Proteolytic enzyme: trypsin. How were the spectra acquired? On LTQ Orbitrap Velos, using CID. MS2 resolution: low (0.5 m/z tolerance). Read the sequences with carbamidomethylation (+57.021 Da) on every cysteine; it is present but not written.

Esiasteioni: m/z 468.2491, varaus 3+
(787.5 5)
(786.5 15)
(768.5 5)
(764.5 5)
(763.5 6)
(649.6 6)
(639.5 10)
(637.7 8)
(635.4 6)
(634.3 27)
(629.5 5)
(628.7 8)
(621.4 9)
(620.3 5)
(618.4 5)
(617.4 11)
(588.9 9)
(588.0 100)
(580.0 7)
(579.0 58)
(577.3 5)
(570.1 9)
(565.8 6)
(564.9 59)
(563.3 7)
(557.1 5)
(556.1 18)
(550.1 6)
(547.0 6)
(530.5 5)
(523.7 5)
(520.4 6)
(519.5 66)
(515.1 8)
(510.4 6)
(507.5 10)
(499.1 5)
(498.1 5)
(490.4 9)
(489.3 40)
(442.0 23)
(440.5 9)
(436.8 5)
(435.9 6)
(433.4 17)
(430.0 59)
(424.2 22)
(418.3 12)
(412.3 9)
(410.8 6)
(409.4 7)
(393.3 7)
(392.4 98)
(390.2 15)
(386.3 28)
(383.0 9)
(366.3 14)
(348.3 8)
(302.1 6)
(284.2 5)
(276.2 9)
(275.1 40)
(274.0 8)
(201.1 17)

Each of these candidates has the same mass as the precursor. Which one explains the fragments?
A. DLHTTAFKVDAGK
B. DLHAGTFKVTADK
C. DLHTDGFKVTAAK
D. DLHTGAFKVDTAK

(A)
Per candidate, the matched b and y ions number 17 for A, 6 for B, 14 for C and 6 for D.

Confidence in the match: 99%
Fragment annotation:
y3 275.1
b3-H2O 348.3
b3 366.3
y7++ 383.0
y4 390.2
y11+++ 392.4
y8++ 418.3
y12+++ 430.0
y5 489.3
y5 isotope 490.4
b9++ 507.5
y10++ 519.5
b10-H2O++ 556.1
b10++ 564.9
y11-H2O++ 579.0
y11++ 588.0
y6 617.4
y6 isotope 618.4
b6-H2O 621.4
b12++ 628.7
b6 639.5
b7 786.5
b7 isotope 787.5